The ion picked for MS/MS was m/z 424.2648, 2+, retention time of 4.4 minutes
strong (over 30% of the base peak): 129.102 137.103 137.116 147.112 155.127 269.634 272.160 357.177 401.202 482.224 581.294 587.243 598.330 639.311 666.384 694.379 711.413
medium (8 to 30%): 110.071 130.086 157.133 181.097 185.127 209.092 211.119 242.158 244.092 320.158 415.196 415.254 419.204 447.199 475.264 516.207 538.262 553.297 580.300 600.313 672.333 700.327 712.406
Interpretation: K[Label:13C(6)15N(2)]LNEISK[Label:13C(6)15N(2)]
Chance of being right: 98%
Mods: a heavy SILAC label on K1 and a heavy SILAC label on K7
Elemental formula: C24[13C]12H66N6[15N]4O12
Monoisotopic mass: 846.5146 Da
Matched intensity: 36%
Bond coverage: 4 of 6
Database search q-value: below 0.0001
Order taken from the database: N3-I5
Peak identities: 137.116 (y1-H2O), 581.294 (y5-NH3), 155.127 (y1), 711.413 (y6), 694.379 (y6-NH3), 357.177 (internal LNE), 598.330 (y5), 242.158 (y2), 415.254 (precursor-H2O²⁺)

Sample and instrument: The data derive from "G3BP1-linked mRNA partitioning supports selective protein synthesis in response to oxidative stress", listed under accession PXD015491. In terms of species, the sample is from Homo sapiens. The sample: strain: PC-3; material: cells; extract: streptavidin pull-down of APEX-biotinylated proteins; silac mix: light empty-vector APEX control and heavy APEX-G3BP1. Proteolysis was carried out with trypsin. MS2 spectra: HCD, acquired on Orbitrap Fusion Lumos.